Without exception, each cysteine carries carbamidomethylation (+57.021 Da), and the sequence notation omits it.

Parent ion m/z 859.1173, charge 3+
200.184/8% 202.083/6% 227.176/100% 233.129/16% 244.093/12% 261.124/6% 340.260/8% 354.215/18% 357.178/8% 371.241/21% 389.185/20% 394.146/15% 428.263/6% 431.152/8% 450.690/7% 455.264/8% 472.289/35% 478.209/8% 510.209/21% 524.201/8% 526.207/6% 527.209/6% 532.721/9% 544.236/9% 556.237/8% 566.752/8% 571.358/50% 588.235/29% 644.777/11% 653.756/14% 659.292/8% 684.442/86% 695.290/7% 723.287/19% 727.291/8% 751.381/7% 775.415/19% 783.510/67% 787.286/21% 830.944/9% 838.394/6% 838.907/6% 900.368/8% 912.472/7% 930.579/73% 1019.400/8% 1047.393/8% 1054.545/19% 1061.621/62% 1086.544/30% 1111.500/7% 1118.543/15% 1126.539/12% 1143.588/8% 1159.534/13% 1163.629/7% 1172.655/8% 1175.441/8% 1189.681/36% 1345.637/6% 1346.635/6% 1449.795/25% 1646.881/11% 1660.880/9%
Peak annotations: 371.241 y3 +PVR | 472.289 y4 +T | 571.358 y5 +V | 684.442 y6 +I | 783.510 y7 +V | 930.579 y8 +F | 1061.621 y9 +M | 1189.681 y10 +Q | 1449.795 y12 +PY | 1118.543 y20^2+ | 227.176 b2 +LL | 340.260 b3 +L | 1126.539 b11 | 354.215 y3-NH3 | 455.264 y4-NH3 | 1172.655 y10-NH3 | 1646.881 y15-CH4SO | 1086.544 y20-CH4SO^2+ | 233.129 int(PY-CO) | 261.124 int(PY) | 389.185 int(PYQ) | 526.207 int(PM(+15.99)GSH)
Match: LLLPM(+15.99)GSHGGM(+15.99)PYQMFVIVTPVR [firm]
PTMs: oxidation on M5 and oxidation on M11
Chemical formula: C117H187N29O30S3
Theoretical neutral mass: 2574.3161 Da
Matched intensity: 63%
Bond coverage: 11 of 22
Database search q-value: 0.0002
Measured neutral mass: 2574.330 Da

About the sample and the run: Species: Galleria mellonella. Enzymatic digestion was performed using trypsin. Analysis was carried out on Q Exactive HF.